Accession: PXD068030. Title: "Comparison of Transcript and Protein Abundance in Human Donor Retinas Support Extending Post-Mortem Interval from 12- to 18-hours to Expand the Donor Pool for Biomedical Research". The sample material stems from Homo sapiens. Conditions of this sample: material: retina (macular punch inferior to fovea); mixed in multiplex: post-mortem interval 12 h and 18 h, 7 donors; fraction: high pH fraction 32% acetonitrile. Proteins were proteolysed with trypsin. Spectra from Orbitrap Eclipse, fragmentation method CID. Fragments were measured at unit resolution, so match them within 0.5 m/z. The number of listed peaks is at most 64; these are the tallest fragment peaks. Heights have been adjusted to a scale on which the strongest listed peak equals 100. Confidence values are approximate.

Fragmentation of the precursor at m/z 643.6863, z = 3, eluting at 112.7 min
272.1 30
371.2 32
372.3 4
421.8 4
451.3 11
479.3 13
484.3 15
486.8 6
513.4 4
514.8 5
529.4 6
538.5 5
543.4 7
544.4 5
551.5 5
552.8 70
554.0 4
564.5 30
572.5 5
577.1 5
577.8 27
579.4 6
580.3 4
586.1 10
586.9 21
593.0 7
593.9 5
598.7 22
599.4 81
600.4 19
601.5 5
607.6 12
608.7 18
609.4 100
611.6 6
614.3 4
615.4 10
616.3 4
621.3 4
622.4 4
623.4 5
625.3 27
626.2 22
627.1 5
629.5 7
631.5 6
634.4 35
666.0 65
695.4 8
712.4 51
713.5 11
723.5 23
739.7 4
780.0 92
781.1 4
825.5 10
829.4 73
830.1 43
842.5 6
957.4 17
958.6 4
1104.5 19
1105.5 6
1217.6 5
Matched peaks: y2 = 272.1, y3 = 371.2, y3 iso1 = 372.3, b5^2 = 479.3, y4 = 484.3, y8^2 = 486.8, b6^2 = 552.8, y5 = 599.4, y5 iso1 = 600.4, b7^2 = 609.4, b8^2 = 666.0, b3 = 695.4, y6 = 712.4, y6 iso1 = 713.5, b9^2 = 723.5, b10^2 = 780.0, y7 = 825.5, b11^2 = 829.4, b4 = 842.5, b5 = 957.4, b5 iso1 = 958.6, b6 = 1104.5, b6 iso1 = 1105.5, b7 = 1217.6
Peptide call: [TMTpro]-FDQFDFLIDIVPR (confident, 99%)
Mods: a TMTpro tag on the N-terminus; Molecular formula: C86[13C]7H138N18[15N]2O24; Monoisotopic mass: 1928.0368 Da; Mass error: +0.1 ppm; Share of listed intensity explained: 64%; Backbone bonds with an ion: 9 of 12; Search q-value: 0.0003; Order taken from the database: F1-Q3, P12-R13